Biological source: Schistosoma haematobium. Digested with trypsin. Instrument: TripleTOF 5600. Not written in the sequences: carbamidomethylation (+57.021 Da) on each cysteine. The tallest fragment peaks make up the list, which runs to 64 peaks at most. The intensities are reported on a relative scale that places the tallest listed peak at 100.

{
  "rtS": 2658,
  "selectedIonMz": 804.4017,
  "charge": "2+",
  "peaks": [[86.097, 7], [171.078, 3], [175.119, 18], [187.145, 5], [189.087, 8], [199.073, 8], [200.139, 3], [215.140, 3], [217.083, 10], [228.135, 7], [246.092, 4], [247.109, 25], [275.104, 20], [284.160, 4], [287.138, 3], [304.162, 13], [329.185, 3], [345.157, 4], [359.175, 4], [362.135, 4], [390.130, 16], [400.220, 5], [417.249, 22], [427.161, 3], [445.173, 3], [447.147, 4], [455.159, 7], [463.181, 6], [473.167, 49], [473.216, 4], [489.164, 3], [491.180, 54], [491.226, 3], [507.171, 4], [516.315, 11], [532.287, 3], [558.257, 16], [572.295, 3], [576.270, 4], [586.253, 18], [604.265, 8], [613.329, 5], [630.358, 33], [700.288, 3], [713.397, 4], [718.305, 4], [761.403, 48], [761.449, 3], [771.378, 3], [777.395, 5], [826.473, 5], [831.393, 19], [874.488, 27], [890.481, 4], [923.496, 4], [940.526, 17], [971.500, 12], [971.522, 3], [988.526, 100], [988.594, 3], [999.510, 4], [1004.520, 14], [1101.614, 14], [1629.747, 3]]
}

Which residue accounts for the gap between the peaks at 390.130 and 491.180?
The residue mass of threonine (T) is 101.048, which matches the gap of 101.050.

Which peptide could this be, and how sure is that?
[-17.0265]-QYDTINLM[+15.9949]NVLER, probability 90%

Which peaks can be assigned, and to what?
86.097,imm. L/I
175.119,y1
187.145,TI-28 internal
189.087,DT-28 internal
199.073,DT-18 internal
200.139,IN-28 internal
215.140,TI internal
217.083,DT internal
228.135,IN internal
247.109,a2
275.104,b2
287.138,y2-17
304.162,y2
329.185,TIN internal
362.135,a3
390.130,b3
400.220,y3-17
417.249,y3
463.181,a4
473.167,b4-18
491.180,b4
516.315,y4
576.270,a5
586.253,b5-18
604.265,b5
613.329,y5-17
630.358,y5
700.288,b6-18
713.397,y6-64
718.305,b6
777.395,y6
826.473,y7-64
831.393,b7
890.481,y7
940.526,y8-64
1004.520,y8

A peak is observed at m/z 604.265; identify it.
The peak at m/z 604.265 is b5: the first 5 residues (QYDTI), charge 1+.

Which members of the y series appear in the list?
y1, y2, y3, y4, y5, y6, y7 and y8.

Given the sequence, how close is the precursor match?
That is an error of +14.1 ppm, since the calculated m/z is 804.3903.

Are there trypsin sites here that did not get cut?
No, none.